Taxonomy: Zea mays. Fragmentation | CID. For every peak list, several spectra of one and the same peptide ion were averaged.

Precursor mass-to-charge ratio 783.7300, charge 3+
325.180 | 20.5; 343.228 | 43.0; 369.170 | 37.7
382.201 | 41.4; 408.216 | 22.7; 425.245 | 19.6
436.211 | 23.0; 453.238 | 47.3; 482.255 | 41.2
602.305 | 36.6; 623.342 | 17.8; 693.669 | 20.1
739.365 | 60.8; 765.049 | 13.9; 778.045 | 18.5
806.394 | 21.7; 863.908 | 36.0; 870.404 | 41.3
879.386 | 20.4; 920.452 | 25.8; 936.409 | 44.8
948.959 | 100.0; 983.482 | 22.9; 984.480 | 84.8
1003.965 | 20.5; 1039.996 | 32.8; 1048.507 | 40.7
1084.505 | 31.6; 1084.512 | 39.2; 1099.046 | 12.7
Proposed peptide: GPVQAGLDADDLLTLMHGSDPVK
Est. probability: 99%
Not ruled out: none
Chemical formula: C101H165N27O35S
Calculated mass: 2348.1682 Da
Explained intensity: 73%
Bonds covered: 11 of 22
Labelled peaks: 343.228 y3; 602.305 y6; 739.365 y7; 870.404 y8; 983.482 y9; 806.394 y15^2+; 863.908 y16^2+; 920.452 y17^2+; 948.959 y18^2+; 984.480 y19^2+; 1048.507 y20^2+; 382.201 b4; 453.238 b5; 623.342 b7; 1003.965 b20^2+; 1039.996 y20-17^2+; 436.211 b5-17; 425.245 a5; 778.045 prec-17^3+; 325.180 internal PVQ